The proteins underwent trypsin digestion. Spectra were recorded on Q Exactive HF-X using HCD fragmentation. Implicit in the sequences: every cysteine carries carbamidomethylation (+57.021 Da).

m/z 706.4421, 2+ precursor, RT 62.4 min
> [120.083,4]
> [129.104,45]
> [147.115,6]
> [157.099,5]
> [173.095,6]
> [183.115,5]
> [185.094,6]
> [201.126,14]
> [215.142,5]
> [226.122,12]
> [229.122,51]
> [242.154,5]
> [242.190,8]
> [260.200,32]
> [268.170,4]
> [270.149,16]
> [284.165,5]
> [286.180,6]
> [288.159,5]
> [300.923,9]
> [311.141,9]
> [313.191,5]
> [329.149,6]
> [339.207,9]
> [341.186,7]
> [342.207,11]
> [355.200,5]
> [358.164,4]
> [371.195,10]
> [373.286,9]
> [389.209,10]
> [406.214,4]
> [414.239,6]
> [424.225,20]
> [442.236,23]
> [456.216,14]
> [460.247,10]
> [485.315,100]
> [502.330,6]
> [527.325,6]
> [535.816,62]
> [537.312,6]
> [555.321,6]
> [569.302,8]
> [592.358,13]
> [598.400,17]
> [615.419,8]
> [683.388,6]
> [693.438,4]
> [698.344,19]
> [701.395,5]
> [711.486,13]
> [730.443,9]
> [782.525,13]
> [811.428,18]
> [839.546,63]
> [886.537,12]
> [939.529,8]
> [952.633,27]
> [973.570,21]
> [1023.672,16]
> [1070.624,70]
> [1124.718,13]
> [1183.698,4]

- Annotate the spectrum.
  147.115  y1
260.200  y2
485.315  y4
598.400  y5
711.486  y6
782.525  y7
839.546  y8
952.633  y9
1023.672  y10
1124.718  y11
288.159  b3
389.209  b4
460.247  b5
701.395  b8
129.104  y1-H2O
242.190  y2-H2O
270.149  b3-H2O
371.195  b4-H2O
442.236  b5-H2O
555.321  b6-H2O
683.388  b8-H2O
173.095  internal TA
183.115  internal SI-H2O
201.126  internal SI
215.142  internal IT
226.122  internal PQ
242.154  internal QL
268.170  internal ITA-H2O
286.180  internal ITA
313.191  internal ALGA
339.207  internal LPQ

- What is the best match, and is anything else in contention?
  SSITALGALLPQLK (confident, 98%)
Probable co-eluting peptide: LDLPSGVDIEIKL/2 at m/z 706.42, with b2 229.122, b3 342.207, y3 373.286, y4 502.330, y5 615.419, y6 730.443, y8 886.537, y9 973.570, y10 1070.624